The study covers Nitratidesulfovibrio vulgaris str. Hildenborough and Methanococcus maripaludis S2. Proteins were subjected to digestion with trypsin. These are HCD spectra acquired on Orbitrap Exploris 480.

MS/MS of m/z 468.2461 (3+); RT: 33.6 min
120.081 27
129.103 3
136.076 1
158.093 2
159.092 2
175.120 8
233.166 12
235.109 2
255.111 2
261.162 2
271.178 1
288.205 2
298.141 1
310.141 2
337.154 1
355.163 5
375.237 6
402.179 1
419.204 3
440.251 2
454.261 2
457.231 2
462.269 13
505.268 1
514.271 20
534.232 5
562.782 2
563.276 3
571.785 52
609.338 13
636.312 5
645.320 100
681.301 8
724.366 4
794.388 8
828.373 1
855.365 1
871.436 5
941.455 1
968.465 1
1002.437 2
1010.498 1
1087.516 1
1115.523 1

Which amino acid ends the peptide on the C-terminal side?
R (arginine).

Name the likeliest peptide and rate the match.
LFDRFDFSSLR (prob. 99%)

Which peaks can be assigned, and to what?
645.320  y10 2+
571.785  y9 2+
120.081  imm F
514.271  y8 2+
462.269  y4
609.338  y5
233.166  a2
794.388  b6
175.120  y1
375.237  y3
871.436  y7
534.232  int(DRFD)
636.312  y10-H2O 2+
724.366  y6
419.204  int(FDR)
563.276  y9-NH3 2+
158.093  y1-NH3
288.205  y2
562.782  y9-H2O 2+
235.109  int(FS)
261.162  b2
941.455  b7
271.178  y2-NH3
1115.523  b9
505.268  y8-H2O 2+

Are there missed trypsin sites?
1 missed, following R4.

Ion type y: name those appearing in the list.
y1, y2, y3, y4, y5, y6, y7, y8, y9 and y10.

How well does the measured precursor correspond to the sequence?
m/z calculated: 468.2420. Resulting error: +8.8 ppm.